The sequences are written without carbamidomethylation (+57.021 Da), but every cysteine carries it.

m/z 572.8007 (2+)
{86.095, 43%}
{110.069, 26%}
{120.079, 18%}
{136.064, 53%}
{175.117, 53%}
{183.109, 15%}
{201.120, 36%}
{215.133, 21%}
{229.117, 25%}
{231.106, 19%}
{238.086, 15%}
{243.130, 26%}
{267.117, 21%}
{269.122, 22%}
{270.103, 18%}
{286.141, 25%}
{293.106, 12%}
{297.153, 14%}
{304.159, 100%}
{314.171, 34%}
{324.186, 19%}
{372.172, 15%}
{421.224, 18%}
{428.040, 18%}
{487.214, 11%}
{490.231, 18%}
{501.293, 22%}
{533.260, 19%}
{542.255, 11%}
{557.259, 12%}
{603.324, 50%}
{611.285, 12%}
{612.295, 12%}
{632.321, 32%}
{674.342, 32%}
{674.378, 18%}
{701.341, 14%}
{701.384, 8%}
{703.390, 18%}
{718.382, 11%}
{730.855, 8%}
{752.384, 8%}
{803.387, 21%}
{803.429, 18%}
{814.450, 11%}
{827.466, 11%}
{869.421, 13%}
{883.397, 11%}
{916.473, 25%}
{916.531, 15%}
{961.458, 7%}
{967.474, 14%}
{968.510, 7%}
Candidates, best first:
1. EVLEALADER - 0.99
Chemical formula: C48H81N13O19; Intensity explained: 36%; Bonds covered: 6 of 9; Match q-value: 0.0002; Protein's organism: Klebsiella pneumoniae; Residues the ladder does not order: E1-V2, A5-L6, A7-D8
Identified fragments:
  86.095 immonium L/I
  175.117 y1
  201.120 a2
  229.117 b2
  304.159 y2
  314.171 int(LEA)
  324.186 b3-H2O
  490.231 y4
  674.342 y6
  803.387 y7
  916.473 y8

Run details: Derived from Klebsiella pneumoniae. Bacterial proteins digested, phosphopeptides enriched, analysed by LC-MS/MS on a TripleTOF 5600. Protein digestion was performed with trypsin. For these measurements the instrument was TripleTOF 5600.